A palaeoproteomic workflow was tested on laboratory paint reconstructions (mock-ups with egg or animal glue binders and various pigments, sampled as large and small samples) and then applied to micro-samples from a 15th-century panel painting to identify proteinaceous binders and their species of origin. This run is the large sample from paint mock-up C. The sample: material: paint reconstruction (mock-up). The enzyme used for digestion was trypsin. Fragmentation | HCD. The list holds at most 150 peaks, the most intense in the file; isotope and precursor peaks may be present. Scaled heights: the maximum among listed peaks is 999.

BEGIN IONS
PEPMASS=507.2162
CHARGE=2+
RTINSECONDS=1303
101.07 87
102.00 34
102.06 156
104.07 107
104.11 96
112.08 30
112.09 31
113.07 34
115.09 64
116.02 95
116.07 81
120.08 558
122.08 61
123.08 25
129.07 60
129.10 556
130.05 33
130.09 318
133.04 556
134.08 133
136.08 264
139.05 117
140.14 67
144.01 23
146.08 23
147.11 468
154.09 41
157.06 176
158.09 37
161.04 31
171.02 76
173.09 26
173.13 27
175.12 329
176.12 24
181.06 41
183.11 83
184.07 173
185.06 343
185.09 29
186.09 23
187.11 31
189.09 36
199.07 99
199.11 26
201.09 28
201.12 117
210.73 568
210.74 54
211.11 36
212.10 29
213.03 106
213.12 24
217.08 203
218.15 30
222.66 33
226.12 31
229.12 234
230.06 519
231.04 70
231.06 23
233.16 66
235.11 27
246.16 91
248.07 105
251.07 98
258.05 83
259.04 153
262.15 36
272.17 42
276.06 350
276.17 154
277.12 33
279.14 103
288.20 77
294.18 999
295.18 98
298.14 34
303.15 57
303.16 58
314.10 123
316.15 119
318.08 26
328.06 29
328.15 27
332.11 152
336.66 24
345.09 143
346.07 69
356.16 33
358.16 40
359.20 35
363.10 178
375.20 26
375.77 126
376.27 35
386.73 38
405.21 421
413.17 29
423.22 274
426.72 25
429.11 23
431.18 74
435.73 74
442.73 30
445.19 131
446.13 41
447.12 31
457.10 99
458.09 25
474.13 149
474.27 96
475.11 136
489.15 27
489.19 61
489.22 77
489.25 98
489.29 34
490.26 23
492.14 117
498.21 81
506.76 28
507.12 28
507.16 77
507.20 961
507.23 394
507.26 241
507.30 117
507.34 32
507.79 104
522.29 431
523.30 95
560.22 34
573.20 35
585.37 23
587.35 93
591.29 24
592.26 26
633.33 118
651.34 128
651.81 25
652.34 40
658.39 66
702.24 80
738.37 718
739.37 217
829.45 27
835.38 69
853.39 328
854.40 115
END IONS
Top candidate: C(cam)DSEVEFK (prob. 0.99)
Modified residues: carbamidomethylation on C1
Calculated mass: 1012.4172 Da
Share of listed intensity explained: 52%
Cleavages seen: 7 of 7
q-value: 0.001
Protein match: Apolipoprotein B (APOB, A0A8V0XV56)
Position in protein: 178-185
Protein's organism: Gallus gallus
Neutral mass: 1012.418 Da
Stretches of unproven order: none
Interpreted peaks: imm. E (102.06) | imm. F (120.08) | y1-H2O (129.10) | y1-NH3 (130.09) | a1 (133.04) | y1 (147.11) | int SE-CO (189.09) | int SE-H2O (199.07) | int EV-CO (201.12) | int EV-H2O (211.11) | int SE (217.08) | int EV (229.12) | a2 (248.07) | b2-H2O (258.05) | b2 (276.06) | y2-H2O (276.17) | int EF (277.12) | y2 (294.18) | y2+i (295.18) | int SEV-H2O (298.14) | int DSE-H2O (314.10) | int SEV (316.15) | int DSE (332.11) | b3-H2O (345.09) | int EVE (358.16) | b3 (363.10) | y3-H2O (405.21) | y3 (423.22) | int DSEV (431.18) | int SEVE (445.19) | b4-H2O (474.13) | b4 (492.14) | prec-H2O^2 (498.21) | y4 (522.29) | y4+i (523.30) | b5-H2O (573.20) | y5-H2O (633.33) | y5 (651.34) | y5+i (652.34) | b6-H2O (702.24) | y6 (738.37) | y6+i (739.37) | y7-H2O (835.38) | y7 (853.39) | y7+i (854.40)